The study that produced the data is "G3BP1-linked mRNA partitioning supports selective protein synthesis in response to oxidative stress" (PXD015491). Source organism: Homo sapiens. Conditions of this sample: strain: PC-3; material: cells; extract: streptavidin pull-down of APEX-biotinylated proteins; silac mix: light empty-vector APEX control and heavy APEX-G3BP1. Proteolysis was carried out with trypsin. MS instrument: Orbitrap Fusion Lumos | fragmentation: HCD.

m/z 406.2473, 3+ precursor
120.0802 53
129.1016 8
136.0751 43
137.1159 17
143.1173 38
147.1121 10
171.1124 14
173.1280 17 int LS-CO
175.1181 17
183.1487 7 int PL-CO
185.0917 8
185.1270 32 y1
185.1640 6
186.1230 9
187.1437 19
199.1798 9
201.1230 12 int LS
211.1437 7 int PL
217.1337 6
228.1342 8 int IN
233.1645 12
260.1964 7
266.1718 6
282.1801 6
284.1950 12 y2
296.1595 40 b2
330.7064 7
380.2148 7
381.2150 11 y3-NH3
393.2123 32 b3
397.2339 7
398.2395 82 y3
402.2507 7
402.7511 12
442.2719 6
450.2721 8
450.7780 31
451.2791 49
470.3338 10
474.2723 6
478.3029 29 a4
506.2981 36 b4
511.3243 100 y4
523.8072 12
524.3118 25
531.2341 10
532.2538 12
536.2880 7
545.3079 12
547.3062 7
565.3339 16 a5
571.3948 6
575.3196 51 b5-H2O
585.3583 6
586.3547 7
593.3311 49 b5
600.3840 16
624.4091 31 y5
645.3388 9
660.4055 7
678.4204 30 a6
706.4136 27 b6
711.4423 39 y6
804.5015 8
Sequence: R(+10)EPLSLINVR(+10)
Probability correct: 99%
Modifications: a heavy SILAC label on R1 and a heavy SILAC label on R10
Error: -0.1 ppm
Share of listed intensity explained: 53%
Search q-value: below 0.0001
Species: Homo sapiens
Stretches of unproven order: R1-E2